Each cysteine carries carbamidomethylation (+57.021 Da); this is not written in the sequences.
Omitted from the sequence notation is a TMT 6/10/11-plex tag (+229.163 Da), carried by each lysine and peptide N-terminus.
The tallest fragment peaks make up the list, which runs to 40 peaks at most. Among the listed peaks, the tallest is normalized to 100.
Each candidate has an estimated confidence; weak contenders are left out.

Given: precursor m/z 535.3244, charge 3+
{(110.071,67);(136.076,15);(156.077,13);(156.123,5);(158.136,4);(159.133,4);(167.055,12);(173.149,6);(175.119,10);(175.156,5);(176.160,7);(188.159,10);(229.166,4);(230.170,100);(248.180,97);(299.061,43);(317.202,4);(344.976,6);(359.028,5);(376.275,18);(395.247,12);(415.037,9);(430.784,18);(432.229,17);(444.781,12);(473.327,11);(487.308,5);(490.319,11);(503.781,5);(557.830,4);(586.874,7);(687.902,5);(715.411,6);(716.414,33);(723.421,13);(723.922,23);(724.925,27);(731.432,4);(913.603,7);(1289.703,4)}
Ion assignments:
y1 376.275
y2 490.319
y4 716.414
y6²⁺ 586.874
b1 317.202
b2 432.229
b3²⁺ 395.247
b4²⁺ 444.781
b6²⁺ 557.830
tag ion 230.170
Match: SDKVPENK
Match confidence: near certain, 99%
PTMs: only the fixed ones
Formula: C62[13C]12H125N14[15N]3O21
Theoretical neutral mass: 1602.9550 Da
Bond coverage: 6 of 7
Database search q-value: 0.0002
Observed mass: 1602.951 Da

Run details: The analysed material came from Oreochromis niloticus niloticus. Conditions of this sample: fraction: 10. Proteolysis: trypsin. The fragmentation method was HCD, and the measurements were made on Q Exactive.